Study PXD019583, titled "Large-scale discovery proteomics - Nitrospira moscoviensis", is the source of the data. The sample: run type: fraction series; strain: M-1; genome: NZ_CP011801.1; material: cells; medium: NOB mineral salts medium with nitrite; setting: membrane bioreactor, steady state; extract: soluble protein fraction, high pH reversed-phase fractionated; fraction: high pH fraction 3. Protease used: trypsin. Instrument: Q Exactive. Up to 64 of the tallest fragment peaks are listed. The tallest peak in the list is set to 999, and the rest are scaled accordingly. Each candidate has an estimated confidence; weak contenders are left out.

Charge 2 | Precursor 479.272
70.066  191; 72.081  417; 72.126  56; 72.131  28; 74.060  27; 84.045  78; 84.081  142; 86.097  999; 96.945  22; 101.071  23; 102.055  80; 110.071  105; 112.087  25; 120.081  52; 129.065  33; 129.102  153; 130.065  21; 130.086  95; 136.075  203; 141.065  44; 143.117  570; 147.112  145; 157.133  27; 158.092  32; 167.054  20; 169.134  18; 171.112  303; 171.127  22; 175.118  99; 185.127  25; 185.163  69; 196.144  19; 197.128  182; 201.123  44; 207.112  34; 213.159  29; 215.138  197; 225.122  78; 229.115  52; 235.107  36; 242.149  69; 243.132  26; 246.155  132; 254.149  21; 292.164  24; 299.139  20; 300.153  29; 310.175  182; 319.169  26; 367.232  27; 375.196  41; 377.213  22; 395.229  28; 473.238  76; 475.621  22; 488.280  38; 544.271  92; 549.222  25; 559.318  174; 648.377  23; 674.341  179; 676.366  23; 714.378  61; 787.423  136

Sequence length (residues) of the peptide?
Length: 9 residues.

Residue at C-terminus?
R, arginine.

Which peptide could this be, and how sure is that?
AVLDALEAR - high, 99%

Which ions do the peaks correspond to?
175.12 y1
246.16 y2
375.20 y3
488.28 y4
559.32 y5
674.34 y6
787.42 y7
171.11 b2
158.09 y1-NH3
143.12 a2
157.13 AL-CO internal
185.13 AL internal
185.16 VL-CO internal
201.12 LD-CO internal
213.16 VL internal
229.12 LD internal
72.08 imm V
84.05 imm E-H2O
86.10 imm L/I
102.06 imm E
112.09 imm R-NH3
Probably co-isolated: ELGLAYYK, 2+, precursor 478.76. Ions: y1 147.11, b2 243.13, b3 300.15, y2 310.18, y3 473.24, y4 544.27, y6 714.38